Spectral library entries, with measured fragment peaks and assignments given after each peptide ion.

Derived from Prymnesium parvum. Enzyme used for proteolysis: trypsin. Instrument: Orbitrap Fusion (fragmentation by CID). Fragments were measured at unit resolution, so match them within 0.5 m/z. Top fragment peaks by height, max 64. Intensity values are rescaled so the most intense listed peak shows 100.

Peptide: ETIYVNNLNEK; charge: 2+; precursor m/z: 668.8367
213.10(10%) "b(2)-H2O"
231.07(6%) "b(2)"
276.27(9%) "y(2)"
308.19(9%)
326.17(26%) "b(3)-H2O"
327.13(9%)
344.28(13%) "b(3)"
390.19(16%) "y(3)"
391.20(12%)
461.24(11%)
462.13(6%)
479.36(5%) "a(4)"
489.25(52%) "b(4)-H2O"
490.21(32%)
497.24(6%) "y(8)++"
497.70(16%)
503.31(10%) "y(4)"
507.30(8%) "b(4)"
508.21(5%)
554.31(20%)
554.79(5%)
560.60(5%)
561.38(11%)
562.43(4%)
588.28(56%) "b(5)-H2O"
589.29(48%)
590.39(10%)
606.34(16%) "b(5)"
607.19(11%)
607.83(4%)
617.24(17%) "y(5)"
618.26(20%)
637.33(9%)
642.45(7%)
651.33(24%)
651.83(29%)
652.34(6%)
654.72(4%)
660.33(37%) "prec-H2O++"
660.83(70%) "prec-NH3++"
661.39(9%)
703.47(5%) "b(6)-NH3"
714.18(5%)
715.31(10%)
720.42(4%) "b(6)"
721.29(5%)
731.42(77%) "y(6)"
732.02(7%)
732.43(100%)
732.95(4%)
733.41(18%)
830.44(41%) "y(7)"
831.51(43%)
832.36(12%)
929.51(6%) "b(8)-H2O"
930.44(14%) "b(8)-NH3"
948.45(4%)
993.53(29%) "y(8)"
994.57(71%)
995.59(13%)
996.46(7%)
1107.65(13%)
1108.52(6%)
1173.65(5%) "b(10)-NH3"
Certainty: 99%